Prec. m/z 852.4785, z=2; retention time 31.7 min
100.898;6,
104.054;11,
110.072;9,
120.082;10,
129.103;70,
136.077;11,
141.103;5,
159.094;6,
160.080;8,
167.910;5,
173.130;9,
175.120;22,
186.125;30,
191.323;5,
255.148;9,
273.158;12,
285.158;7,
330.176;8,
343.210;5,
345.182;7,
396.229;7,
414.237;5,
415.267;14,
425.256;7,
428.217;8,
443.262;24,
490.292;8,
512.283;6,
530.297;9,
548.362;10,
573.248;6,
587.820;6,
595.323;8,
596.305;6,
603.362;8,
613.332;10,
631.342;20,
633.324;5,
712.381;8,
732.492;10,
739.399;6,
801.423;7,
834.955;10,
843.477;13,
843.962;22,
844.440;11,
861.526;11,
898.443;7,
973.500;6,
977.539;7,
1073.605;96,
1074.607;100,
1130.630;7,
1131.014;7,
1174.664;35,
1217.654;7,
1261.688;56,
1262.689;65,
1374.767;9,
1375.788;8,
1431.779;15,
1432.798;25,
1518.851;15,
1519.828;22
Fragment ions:
immonium F: 120.082
y1+: 175.120
b2+: 186.125
b3-H2O+: 255.148
b3+: 273.158
b4+: 330.176
SGLS internal: 345.182
a5+: 415.267
b5-H2O+: 425.256
b5+: 443.262
b6-H2O+: 512.283
b6+: 530.297
y4+: 548.362
y10++: 587.820
b7-H2O+: 613.332
b7+: 631.342
y6+: 732.492
precursor-H2O++: 843.477
precursor-NH3++: 843.962
y7+: 861.526
y9+: 1073.605
y9+ isotope: 1074.607
y10+: 1174.664
y11+: 1261.688
y11+ isotope: 1262.689
y12+: 1374.767
y13+: 1431.779
y14+: 1518.851
Ranking: {"GKSGLSTPDEALFLIR": "very strong"}
Theoretical neutral mass: 1702.9254 Da | Precursor mass error: +10.0 ppm | Measured neutral mass: 1702.942 Da

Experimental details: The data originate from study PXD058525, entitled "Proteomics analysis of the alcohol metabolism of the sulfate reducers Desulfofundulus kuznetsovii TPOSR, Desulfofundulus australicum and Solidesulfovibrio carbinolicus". Sample details: material: cells; genotype: wild type; treatment: electron donor: ethanol; dose: 20 mM; medium: sulfate basal medium with cobalt and vitamin B12; time: mid-exponential phase. Peptides were generated by digestion with trypsin. Acquisition: HCD on Orbitrap Exploris 480.